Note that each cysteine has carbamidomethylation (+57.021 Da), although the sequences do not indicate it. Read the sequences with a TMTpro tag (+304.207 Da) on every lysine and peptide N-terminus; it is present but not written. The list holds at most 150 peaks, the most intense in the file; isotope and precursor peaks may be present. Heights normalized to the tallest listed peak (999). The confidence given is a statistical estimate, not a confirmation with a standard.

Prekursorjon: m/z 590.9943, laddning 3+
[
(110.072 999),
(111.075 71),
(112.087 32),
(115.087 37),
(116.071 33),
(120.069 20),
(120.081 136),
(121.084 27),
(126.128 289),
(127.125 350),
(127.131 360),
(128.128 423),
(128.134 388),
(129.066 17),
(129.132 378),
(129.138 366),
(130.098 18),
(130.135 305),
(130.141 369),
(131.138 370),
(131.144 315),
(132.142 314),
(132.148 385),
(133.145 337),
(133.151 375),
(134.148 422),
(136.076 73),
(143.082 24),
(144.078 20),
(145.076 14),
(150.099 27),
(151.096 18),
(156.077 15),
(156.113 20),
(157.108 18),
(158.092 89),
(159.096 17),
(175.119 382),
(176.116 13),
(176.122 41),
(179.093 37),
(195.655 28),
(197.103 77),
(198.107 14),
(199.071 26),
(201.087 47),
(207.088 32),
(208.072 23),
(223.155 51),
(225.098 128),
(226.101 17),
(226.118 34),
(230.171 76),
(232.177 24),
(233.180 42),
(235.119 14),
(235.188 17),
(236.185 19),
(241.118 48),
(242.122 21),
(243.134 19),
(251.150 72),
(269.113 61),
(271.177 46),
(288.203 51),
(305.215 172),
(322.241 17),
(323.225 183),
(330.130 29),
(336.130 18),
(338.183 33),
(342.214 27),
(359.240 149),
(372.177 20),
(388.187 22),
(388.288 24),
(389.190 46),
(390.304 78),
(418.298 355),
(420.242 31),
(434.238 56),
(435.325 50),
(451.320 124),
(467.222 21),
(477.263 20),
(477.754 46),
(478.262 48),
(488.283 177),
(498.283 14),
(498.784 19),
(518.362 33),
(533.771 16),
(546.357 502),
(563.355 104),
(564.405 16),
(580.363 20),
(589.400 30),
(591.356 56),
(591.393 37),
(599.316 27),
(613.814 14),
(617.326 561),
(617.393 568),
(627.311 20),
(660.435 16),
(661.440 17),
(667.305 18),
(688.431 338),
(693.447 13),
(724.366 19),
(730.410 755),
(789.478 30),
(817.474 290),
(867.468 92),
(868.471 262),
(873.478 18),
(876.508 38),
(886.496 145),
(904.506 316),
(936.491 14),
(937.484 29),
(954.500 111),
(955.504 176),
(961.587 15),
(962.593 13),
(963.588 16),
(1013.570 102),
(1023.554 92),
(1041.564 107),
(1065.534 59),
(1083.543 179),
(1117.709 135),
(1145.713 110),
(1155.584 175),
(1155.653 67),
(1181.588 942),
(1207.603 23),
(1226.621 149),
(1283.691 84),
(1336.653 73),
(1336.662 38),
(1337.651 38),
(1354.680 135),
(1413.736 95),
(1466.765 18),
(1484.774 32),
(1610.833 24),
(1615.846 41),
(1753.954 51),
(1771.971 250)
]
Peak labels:
mz,ion
175.119,y1 +R
288.203,y2 +L
359.240,y3 +A
488.283,y4 +E
617.326,y5 +E
730.410,y6 +L
867.468,y7 +H
434.238,y7(2+)
954.500,y8 +S
477.754,y8(2+)
1083.543,y9 +E
418.298,b1 +I
546.357,b2 +Q
617.393,b3 +A
688.431,b4 +A
817.474,b5 +E
904.506,b6 +S
1041.564,b7 +H
1283.691,b9 +LE
157.108,y1-H2O
158.092,y1-NH3
271.177,y2-NH3
342.214,y3-NH3
599.316,y5-H2O
936.491,y8-H2O
1065.534,y9-H2O
1207.603,y11-H2O
1336.653,y12-NH3
886.496,b6-H2O
1023.554,b7-H2O
390.304,a1
518.362,a2
660.435,a4
789.478,a5
876.508,a6
1013.570,a7
115.087,int(AA-CO)
143.082,int(AA)
197.103,int(SH-CO)
201.087,int(AE)
207.088,int(SH-H2O)
223.155,int(HL-CO)
225.098,int(SH)
243.134,int(LE)
251.150,int(HL)
330.130,int(EEA)
338.183,int(SHL)
372.177,int(LEE)
467.222,int(ESHL)
110.072,immonium H
112.087,immonium R-NH3
305.215,whole tag
126.128,reporter ion
127.125,reporter ion
127.131,reporter ion
128.128,reporter ion
128.134,reporter ion
129.132,reporter ion
129.138,reporter ion
130.135,reporter ion
130.141,reporter ion
131.138,reporter ion
131.144,reporter ion
132.142,reporter ion
132.148,reporter ion
133.145,reporter ion
133.151,reporter ion
134.148,reporter ion
111.075,immonium H 13C
159.096,y1-NH3 13C
176.122,y1 13C
198.107,int(SH-CO) 13C
226.101,int(SH) 13C
1337.651,y12-NH3 13C
Best candidate: IQAAESHLEEALR
Match confidence: confident
Alternatives: none
Mods: only the fixed ones; Chemical formula: C70[13C]7H128N20[15N]2O25; Calculated mass: 1769.9597 Da; Matched intensity: 75%; Bond coverage: 12 of 12; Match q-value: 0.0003; Protein match: TBC1 domain family member 4 (TBC1D4, A0A9F2N6S8); Protein's organism: Python bivittatus; Neutral mass: 1769.961 Da

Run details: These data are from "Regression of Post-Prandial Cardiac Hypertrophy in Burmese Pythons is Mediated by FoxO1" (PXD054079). Organism(s): Python bivittatus. Conditions of this sample: material: heart ventricle tissue; mixed: pooled feeding timepoints (TMT multiplex). The proteins were cleaved with trypsin. The instrument used was Q Exactive HF-X. The software merged each recognised isotope cluster into one peak at charge 1.